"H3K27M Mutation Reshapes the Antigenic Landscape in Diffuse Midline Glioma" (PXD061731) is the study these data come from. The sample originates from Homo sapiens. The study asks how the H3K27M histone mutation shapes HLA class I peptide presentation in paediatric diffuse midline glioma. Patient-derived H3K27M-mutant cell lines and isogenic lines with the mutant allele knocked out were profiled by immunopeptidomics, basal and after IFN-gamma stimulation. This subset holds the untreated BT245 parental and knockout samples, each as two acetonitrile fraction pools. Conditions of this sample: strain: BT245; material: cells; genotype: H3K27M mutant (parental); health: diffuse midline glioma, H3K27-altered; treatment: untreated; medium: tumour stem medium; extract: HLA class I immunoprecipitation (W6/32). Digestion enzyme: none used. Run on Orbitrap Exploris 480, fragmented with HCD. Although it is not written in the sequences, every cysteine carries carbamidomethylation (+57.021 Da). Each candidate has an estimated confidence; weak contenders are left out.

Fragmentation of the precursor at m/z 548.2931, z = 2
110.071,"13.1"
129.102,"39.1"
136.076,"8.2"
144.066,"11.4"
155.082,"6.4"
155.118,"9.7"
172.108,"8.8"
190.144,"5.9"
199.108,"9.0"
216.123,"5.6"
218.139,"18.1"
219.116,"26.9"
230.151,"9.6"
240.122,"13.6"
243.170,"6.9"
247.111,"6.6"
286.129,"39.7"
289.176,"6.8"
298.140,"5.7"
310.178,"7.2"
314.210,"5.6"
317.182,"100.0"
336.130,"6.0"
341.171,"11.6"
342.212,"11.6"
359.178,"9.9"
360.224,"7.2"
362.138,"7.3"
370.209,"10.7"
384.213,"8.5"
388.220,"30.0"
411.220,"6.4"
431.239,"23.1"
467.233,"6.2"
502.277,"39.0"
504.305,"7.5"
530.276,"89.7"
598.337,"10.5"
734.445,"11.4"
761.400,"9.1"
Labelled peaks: 219.116 is a2, 734.445 is y6, 136.076 is imm(Y), 362.138 is b3, 310.178 is y2, 247.111 is b2, 411.220 is y3, 298.140 is b3-CH4SO
Possible sequences:
  M(ox)VDPLLTKY [90%]
Modified residues: oxidation on M1; Formula: C50H82N10O15S; Theoretical neutral mass: 1094.5682 Da; Mass error: +3.2 ppm; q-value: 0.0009; From protein: Probable ATP-dependent RNA helicase DHX35 (DHX35, Q9H5Z1); Protein positions: 162-170; Species: Homo sapiens; Residues the ladder does not order: M1-V2, P4-L6, K8-Y9